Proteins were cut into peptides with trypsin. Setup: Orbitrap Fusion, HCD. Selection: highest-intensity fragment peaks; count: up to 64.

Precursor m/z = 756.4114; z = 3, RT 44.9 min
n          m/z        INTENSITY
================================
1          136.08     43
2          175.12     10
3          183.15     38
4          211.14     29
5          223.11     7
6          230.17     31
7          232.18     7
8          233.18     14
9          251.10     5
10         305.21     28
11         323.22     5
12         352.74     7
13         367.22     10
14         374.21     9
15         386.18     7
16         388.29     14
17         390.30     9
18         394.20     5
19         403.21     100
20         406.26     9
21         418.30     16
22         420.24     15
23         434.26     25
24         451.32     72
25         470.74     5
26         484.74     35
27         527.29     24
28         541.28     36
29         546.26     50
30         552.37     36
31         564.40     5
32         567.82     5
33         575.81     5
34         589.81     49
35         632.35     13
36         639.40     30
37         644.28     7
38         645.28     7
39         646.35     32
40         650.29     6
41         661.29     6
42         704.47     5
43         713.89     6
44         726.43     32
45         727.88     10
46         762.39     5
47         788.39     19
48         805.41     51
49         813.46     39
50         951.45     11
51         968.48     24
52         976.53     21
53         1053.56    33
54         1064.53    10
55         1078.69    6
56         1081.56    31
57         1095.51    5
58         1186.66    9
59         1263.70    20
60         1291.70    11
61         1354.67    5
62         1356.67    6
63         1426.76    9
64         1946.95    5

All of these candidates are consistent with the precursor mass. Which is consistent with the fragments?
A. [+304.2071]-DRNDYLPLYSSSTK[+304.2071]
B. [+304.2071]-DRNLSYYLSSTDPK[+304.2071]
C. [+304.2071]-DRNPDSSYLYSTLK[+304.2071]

A fits best.

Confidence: 99%
Assignments:
ion	m/z
b_4^2+	403.21
y_1	451.32
b_4	805.41
b_7^2+	589.81
immonium Y	136.08
y_5	813.46
int LP-28	183.15
b_6^2+	541.28
y_2	552.37
b_5^2+	484.74
a_6	1053.56
b_8^2+	646.35
y_4	726.43
b_6	1081.56
y_3	639.40
int LP	211.14
cleaved tag	305.21
b_5	968.48
y_6	976.53
a_8	1263.70
b_4-17	788.39
b_1	420.24
b_5-17	951.45
b_8	1291.70
b_6-17	1064.53
b_9^2+	727.88
int YLP	374.21
y_8	1186.66
int RND	386.18
int YS-28	223.11
b_4-18^2+	394.20
int YS	251.10
b_10-18^2+	762.39